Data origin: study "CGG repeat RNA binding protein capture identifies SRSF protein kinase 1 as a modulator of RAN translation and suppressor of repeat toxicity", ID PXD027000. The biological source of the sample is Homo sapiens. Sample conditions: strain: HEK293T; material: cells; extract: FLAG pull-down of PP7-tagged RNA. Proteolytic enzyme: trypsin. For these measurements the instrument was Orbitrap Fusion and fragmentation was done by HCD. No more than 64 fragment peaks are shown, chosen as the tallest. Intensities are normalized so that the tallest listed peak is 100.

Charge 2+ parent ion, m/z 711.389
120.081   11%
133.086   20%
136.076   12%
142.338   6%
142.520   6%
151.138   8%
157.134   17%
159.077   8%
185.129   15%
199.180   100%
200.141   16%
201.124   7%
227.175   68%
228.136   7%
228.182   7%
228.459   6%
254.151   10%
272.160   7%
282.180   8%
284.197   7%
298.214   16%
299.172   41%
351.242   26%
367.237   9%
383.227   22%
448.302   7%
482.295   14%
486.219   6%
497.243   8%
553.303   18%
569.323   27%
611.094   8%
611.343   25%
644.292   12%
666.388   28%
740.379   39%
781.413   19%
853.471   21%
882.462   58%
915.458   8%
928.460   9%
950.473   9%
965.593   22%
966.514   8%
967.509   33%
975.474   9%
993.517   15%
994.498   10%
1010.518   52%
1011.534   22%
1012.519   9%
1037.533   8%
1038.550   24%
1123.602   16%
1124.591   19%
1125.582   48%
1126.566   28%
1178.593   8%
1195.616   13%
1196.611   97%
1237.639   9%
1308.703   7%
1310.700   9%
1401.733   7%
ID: IANLQTDLSDGLR(+6.02), probability 0.99
Matched intensity: 24% | Bond coverage: 8 of 12 | Organism: Homo sapiens | Order not fixed by the main ion series: I1-A2, S9-D10, G11-R13
Peak identities: 157.13 a2; 185.13 b2; 299.17 b3; 351.24 y3; 553.30 y5; 666.39 y6; 781.41 y7; 882.46 y8; 1010.52 y9; 1123.60 y10; 1237.64 y11